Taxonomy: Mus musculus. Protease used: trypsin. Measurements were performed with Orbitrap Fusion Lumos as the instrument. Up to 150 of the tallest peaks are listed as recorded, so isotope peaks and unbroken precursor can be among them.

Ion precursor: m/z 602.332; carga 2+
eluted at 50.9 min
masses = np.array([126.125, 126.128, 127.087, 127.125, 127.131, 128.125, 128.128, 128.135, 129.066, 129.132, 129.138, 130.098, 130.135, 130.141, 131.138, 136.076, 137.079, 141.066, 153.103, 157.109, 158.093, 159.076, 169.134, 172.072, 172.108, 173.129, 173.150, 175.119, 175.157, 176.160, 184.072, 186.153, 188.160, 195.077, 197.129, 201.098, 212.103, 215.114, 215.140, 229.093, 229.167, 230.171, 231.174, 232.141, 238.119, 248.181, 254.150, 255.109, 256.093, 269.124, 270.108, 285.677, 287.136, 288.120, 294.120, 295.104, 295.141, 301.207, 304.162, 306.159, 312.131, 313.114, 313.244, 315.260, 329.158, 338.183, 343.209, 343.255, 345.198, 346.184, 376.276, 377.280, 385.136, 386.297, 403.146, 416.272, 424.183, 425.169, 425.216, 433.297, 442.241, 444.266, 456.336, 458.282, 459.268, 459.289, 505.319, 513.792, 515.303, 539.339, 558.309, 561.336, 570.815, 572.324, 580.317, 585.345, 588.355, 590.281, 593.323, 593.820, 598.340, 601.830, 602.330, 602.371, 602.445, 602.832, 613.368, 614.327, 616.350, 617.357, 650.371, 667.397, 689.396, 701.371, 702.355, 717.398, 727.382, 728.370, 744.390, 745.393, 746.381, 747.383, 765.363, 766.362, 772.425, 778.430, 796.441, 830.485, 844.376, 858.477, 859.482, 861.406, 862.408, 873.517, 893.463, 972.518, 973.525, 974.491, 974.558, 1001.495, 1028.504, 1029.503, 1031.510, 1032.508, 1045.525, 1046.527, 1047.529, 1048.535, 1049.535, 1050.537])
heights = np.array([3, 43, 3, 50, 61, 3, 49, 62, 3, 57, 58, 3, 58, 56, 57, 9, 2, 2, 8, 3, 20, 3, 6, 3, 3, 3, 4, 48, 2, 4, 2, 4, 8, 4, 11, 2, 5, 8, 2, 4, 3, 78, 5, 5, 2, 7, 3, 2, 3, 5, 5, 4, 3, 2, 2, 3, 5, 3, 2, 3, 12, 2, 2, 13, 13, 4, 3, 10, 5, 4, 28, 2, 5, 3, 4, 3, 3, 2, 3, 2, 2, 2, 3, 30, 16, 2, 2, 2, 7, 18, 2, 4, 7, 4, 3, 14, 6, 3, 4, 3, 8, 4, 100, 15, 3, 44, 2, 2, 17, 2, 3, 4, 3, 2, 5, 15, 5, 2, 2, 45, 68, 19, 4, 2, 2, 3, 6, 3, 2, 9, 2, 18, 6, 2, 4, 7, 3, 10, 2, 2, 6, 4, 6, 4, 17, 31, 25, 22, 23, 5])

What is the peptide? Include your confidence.
[TMT6plex]-LDGTEINGR
Conf.: secure, 99%
Next best: none

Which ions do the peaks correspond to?
175.12	y1 +R
232.14	y2 +G
346.18	y3 +N
459.27	y4 +I
746.38	y7 +GTE
861.41	y8 +D
343.26	b1 +[TMT6plex]-L
458.28	b2 +D
515.30	b3 +G
616.35	b4 +T
745.39	b5 +E
858.48	b6 +I
972.52	b7 +N
157.11	y1-H2O
158.09	y1-NH3
215.11	y2-NH3
329.16	y3-NH3
442.24	y4-NH3
728.37	y7-H2O
844.38	y8-NH3
598.34	b4-H2O
727.38	b5-H2O
315.26	a1
588.36	a4
717.40	a5
830.49	a6
593.32	precursor-H2O++
602.33	precursor++
141.07	internal GT-H2O
159.08	internal GT
172.07	internal NG
270.11	internal GTE-H2O
288.12	internal GTE
403.15	internal DGTE
230.17	intact tag
126.13	reporter ion
126.13	reporter ion
127.13	reporter ion
127.13	reporter ion
128.13	reporter ion
128.13	reporter ion
128.14	reporter ion
129.13	reporter ion
129.14	reporter ion
130.14	reporter ion
130.14	reporter ion
131.14	reporter ion
231.17	intact tag M+1
459.29	b2 M+1
593.82	precursor-H2O++ M+1
602.83	precursor++ M+1
617.36	b4 M+1
747.38	y7 M+1
859.48	b6 M+1
862.41	y8 M+1
973.53	b7 M+1

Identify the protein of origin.
Serine/arginine-rich splicing factor 6 (Srsf6, Q3TWW8), residues 166 to 174.

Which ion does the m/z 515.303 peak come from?
m/z 515.303 = b3; the first 3 residues (LDG), charge 1+.

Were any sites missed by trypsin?
Count: 0.